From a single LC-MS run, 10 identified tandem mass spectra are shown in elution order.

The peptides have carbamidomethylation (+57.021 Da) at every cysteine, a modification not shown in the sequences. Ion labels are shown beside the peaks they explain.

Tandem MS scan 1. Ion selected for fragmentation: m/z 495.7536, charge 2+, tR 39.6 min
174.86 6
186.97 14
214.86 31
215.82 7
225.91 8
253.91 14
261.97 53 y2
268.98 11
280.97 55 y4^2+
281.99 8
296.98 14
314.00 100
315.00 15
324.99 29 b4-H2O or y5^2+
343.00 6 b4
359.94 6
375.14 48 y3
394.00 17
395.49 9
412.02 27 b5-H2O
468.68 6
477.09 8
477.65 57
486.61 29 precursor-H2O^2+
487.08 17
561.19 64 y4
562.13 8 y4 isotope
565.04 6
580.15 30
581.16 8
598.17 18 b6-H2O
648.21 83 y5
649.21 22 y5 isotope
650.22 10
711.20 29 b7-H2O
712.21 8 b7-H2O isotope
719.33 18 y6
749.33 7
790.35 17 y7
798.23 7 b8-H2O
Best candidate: EAAASWLSR
Confidence in the match: 0.99
Bonds covered: 6 of 8

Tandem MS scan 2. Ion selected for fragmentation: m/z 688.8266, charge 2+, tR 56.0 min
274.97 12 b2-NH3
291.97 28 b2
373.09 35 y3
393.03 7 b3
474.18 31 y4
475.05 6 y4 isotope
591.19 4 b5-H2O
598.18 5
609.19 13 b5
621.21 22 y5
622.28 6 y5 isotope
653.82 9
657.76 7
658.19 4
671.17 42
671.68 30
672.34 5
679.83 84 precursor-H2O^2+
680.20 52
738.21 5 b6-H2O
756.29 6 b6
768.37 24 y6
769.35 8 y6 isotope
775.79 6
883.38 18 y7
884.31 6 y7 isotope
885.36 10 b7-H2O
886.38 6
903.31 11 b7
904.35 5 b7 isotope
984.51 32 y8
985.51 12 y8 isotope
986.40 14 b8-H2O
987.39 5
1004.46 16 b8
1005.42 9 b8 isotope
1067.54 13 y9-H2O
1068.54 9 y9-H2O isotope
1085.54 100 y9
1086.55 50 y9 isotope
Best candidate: YQTTDFFTPTR
Confidence in the match: 0.99
Bonds covered: 7 of 10

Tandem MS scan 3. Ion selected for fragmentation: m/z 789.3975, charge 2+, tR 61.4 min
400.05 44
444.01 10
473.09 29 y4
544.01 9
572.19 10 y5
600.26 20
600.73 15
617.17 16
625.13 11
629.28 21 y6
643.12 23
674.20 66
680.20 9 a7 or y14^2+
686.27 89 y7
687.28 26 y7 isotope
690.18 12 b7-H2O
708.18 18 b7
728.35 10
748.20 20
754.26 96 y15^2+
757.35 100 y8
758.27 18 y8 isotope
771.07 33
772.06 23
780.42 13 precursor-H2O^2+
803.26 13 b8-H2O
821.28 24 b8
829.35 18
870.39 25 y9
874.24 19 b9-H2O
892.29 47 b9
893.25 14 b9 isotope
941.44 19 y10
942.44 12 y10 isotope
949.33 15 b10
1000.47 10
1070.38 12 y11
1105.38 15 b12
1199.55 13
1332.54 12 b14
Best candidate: AFSDSEAIAGGVNLAR
Confidence in the match: 0.99
Bonds covered: 10 of 15

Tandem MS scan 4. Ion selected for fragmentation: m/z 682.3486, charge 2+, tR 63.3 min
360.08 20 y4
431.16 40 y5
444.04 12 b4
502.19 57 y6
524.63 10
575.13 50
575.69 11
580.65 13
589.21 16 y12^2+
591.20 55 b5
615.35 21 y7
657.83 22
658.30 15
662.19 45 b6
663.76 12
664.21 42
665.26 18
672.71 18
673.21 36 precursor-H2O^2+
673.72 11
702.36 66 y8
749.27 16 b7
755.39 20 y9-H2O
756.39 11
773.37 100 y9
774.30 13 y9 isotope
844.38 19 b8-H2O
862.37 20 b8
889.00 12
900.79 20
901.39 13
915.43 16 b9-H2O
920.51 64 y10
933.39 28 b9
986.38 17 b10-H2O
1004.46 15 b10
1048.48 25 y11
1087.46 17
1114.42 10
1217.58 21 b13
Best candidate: DAEQFASLAAGGVK
Confidence in the match: 0.99
Bonds covered: 10 of 13

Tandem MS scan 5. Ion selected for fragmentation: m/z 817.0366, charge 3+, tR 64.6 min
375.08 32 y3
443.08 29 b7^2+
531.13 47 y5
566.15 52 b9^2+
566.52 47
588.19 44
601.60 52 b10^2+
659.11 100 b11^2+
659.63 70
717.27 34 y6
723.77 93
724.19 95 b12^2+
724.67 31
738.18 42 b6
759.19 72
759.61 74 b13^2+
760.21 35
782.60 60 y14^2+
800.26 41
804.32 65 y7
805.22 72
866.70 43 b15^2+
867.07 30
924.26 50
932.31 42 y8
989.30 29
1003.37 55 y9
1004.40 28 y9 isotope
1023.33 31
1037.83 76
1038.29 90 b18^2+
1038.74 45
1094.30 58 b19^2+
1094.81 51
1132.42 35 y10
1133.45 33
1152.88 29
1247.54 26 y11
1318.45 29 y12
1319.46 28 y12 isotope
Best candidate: TLDRDHFMDADEAQSWGVIDK
Confidence in the match: 0.99
Bonds covered: 12 of 20

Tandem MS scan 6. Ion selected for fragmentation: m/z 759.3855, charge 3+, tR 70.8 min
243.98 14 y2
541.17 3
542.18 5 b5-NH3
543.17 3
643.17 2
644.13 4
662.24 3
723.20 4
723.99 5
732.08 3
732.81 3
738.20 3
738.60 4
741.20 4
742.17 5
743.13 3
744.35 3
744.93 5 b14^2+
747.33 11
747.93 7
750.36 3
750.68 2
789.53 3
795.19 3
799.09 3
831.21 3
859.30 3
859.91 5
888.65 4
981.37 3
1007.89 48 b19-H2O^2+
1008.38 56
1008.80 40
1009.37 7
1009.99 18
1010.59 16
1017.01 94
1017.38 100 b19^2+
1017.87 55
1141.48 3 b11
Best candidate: EKGPFPTVLGDISFDEKGDPK
Confidence in the match: 0.90
Bonds covered: 3 of 20

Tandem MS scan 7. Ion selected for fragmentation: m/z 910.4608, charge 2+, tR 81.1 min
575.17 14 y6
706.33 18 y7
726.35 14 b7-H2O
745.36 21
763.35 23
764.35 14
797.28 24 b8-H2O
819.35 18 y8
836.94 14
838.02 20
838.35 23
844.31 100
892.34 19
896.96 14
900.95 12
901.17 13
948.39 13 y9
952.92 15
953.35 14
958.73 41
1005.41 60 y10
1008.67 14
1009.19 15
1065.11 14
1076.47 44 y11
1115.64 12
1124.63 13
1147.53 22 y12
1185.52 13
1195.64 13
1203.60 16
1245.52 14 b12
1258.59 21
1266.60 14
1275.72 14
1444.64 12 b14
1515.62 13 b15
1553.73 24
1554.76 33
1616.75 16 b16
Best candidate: TIEESLAAGELMAQATGK
Confidence in the match: 0.99
Bonds covered: 10 of 17

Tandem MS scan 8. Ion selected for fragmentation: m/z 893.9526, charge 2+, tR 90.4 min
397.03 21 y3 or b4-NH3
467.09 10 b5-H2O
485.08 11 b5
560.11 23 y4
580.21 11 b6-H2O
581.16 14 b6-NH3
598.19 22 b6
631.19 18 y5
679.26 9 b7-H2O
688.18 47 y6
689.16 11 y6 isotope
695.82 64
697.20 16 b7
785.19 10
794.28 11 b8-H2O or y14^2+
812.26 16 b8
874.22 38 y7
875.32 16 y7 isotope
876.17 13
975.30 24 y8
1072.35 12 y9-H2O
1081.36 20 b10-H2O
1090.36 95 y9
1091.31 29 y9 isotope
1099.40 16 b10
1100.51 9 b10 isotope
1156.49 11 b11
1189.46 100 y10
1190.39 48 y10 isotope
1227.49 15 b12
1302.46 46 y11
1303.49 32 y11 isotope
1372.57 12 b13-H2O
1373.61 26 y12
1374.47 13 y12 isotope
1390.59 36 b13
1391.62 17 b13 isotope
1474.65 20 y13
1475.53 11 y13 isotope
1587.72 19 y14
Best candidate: AQLTAIVDTWGAYYSK
Confidence in the match: 0.99
Bonds covered: 12 of 15

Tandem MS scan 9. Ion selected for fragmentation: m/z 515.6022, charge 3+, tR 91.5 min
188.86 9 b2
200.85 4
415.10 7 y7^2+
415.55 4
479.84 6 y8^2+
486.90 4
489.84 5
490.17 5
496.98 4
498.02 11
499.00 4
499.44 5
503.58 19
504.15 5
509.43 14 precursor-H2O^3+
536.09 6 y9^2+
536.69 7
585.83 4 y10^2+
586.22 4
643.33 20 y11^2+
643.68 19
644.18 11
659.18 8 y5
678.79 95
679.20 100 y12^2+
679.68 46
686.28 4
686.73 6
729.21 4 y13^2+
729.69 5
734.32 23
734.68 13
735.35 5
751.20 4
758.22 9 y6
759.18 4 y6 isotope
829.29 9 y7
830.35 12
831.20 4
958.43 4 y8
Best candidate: STADVLEAVDHIFK
Confidence in the match: 0.99
Bonds covered: 9 of 13

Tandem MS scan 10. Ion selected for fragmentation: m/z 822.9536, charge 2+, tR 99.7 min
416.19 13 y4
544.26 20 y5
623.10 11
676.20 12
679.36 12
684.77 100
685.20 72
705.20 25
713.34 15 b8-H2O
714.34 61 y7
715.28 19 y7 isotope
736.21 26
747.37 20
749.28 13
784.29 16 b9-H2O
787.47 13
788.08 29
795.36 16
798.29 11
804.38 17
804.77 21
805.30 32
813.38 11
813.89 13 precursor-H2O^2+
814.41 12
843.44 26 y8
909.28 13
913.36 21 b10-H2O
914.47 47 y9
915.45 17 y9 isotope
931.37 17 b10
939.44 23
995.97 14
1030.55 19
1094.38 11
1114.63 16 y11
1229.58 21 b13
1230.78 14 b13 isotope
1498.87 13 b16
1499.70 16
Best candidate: SVAAMASLAEGIQGLVK
Confidence in the match: 0.90
Bonds covered: 7 of 16

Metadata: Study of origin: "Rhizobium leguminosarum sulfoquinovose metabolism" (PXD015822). Taxon: Rhizobium cf. leguminosarum. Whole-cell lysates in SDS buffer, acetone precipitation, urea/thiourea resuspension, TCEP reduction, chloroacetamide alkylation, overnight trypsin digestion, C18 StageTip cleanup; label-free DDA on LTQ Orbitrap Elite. Cleaved with trypsin. Which instrument and fragmentation? LTQ Orbitrap Elite and CID. Low-resolution MS/MS; allow 0.5 m/z on fragment masses.